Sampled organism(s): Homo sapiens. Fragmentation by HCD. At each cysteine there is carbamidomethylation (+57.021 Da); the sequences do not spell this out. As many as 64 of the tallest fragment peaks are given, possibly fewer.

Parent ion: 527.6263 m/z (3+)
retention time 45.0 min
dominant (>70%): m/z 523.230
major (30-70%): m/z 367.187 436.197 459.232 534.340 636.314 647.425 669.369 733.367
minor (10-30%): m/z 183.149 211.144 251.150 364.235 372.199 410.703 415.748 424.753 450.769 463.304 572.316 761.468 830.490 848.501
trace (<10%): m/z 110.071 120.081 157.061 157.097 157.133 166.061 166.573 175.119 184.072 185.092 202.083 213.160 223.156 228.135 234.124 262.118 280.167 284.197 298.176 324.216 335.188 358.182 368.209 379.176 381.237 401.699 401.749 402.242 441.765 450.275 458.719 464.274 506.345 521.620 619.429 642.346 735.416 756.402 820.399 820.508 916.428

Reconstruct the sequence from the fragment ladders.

Precursor at m/z 527.6263 and 3+, hence neutral mass 1579.857 Da.

y ions read from the C-terminal end; the starting point is water plus a proton (19.018):
y1 175.119: +156.101 = R
y3 379.176: +204.057 = possibly G + M(+15.99)
y4 436.197: +57.021 = G
y5 523.230: +87.033 = S
y6 636.314: +113.084 = L/I
y7 733.367: +97.053 = P
y8 820.399: +87.032 = S
Step from the last y ion to MH+: 760.47 = an unresolved gap

b ions read from the N-terminal end; the starting point is a proton (1.007):
b2 251.150: +250.143 = possibly H + L/I
b3 364.235: +113.085 = L/I
b4 463.304: +99.069 = V
b5 534.340: +71.036 = A
b6 647.425: +113.085 = L/I
b7 761.468: +114.043 = N
b8 848.501: +87.033 = S

Combined: (250.143 Da)LVALNSPLSG(204.057 Da)R. These steps give only the mass of each gap. I and L are not distinguished.

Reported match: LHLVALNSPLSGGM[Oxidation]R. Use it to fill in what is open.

250.143: LH, 250.143 by calculation
204.057: GM[Oxidation], 204.057 by calculation
Peptide mass: 1579.850 Da (calculated).

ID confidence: 99%
Peak annotations: 110.071 -> Imm-H, 157.097 -> SP-CO internal, 175.119 -> y1, 183.149 -> PL-CO internal, 184.072 -> NS-H2O internal, 185.092 -> SP internal, 202.083 -> NS internal, 211.144 -> PL internal, 213.160 -> LV internal, 223.156 -> a2, 228.135 -> LN internal, 251.150 -> b2, 262.118 -> y5++, 280.167 -> SPL-H2O internal, 284.197 -> LVA internal, 298.176 -> SPL internal, 324.216 -> b6++, 335.188 -> y7-CH4SO++, 358.182 -> y7-H2O++, 364.235 -> b3, 367.187 -> y7++, 372.199 -> y4-CH4SO, 379.176 -> y3, 381.237 -> b7++, 401.699 -> y8-H2O++, 410.703 -> y8++, 415.748 -> b8-H2O++, 424.753 -> b8++, 436.197 -> y4, 458.719 -> y9-H2O++, 459.232 -> y5-CH4SO, 463.304 -> b4, 464.274 -> b9-H2O++, 506.345 -> a5, 521.620 -> precursor-H2O+++, 523.230 -> y5, 534.340 -> b5, 572.316 -> y6-CH4SO, 619.429 -> a6, 636.314 -> y6, 647.425 -> b6, 669.369 -> y7-CH4SO, 733.367 -> y7, 756.402 -> y8-CH4SO, 761.468 -> b7, 820.399 -> y8, 820.508 -> a8, 830.490 -> b8-H2O, 848.501 -> b8, 916.428 -> y9-H2O